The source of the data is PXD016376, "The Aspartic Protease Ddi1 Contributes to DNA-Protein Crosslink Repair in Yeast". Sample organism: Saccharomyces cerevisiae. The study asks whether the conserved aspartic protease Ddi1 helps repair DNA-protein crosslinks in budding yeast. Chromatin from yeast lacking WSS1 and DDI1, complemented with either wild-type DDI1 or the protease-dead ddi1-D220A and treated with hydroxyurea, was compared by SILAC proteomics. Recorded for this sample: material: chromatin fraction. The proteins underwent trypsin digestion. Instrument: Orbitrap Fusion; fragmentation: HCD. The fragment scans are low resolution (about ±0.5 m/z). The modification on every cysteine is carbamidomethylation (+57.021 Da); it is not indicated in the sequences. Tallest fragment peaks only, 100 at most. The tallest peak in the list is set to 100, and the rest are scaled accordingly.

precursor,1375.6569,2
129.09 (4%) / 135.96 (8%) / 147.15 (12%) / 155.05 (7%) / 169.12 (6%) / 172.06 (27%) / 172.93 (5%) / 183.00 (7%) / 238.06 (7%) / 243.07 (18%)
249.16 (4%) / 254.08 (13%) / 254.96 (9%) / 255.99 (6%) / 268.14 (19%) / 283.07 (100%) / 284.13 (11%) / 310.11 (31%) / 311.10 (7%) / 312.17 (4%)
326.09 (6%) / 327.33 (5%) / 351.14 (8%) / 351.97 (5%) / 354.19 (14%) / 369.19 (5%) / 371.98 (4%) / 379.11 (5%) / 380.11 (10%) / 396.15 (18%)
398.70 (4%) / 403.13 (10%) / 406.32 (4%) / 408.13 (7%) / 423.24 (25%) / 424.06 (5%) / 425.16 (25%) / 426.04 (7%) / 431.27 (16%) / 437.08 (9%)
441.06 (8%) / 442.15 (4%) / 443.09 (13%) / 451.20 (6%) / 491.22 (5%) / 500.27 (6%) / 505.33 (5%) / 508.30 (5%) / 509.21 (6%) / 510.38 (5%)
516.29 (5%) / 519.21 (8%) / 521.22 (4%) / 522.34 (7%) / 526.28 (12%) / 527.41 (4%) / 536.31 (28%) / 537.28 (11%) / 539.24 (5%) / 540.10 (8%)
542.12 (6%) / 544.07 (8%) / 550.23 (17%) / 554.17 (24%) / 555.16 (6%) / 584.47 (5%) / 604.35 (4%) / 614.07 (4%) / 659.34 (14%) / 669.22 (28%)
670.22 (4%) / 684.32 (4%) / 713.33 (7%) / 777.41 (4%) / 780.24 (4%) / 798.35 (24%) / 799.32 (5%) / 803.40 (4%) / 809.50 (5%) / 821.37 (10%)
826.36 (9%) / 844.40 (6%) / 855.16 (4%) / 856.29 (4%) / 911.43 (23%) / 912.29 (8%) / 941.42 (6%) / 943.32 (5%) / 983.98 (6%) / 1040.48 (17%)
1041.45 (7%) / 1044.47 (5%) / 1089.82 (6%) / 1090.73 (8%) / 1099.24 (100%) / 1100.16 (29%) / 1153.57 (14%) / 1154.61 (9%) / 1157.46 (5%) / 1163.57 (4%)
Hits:
* LSAPGQPGLYIDQQELELEEDDYK - 0.99
Formula: C121H184N28O45
Theoretical neutral mass: 2749.2970 Da
Precursor error: +0.8 ppm
Measured neutral mass: 2749.299 Da
Annotation: 129.09 is y(1)-H2O, 147.15 is y(1), 254.08 is b(3)-H2O, 310.11 is y(2), 351.14 is b(4)-H2O, 369.19 is b(4), 425.16 is y(3), 426.04 is y(3) M+1, 522.34 is y(4)-H2O, 526.28 is a(6), 536.31 is b(6)-H2O, 554.17 is b(6), 555.16 is b(6) M+1, 669.22 is y(5), 670.22 is y(5) M+1, 798.35 is y(6), 799.32 is y(6) M+1, 803.40 is b(9)-H2O, 821.37 is b(9), 911.43 is y(7), 912.29 is y(7) M+1, 1040.48 is y(8), 1041.45 is y(8) M+1, 1099.24 is y(18)++, 1153.57 is y(9), 1154.61 is y(9) M+1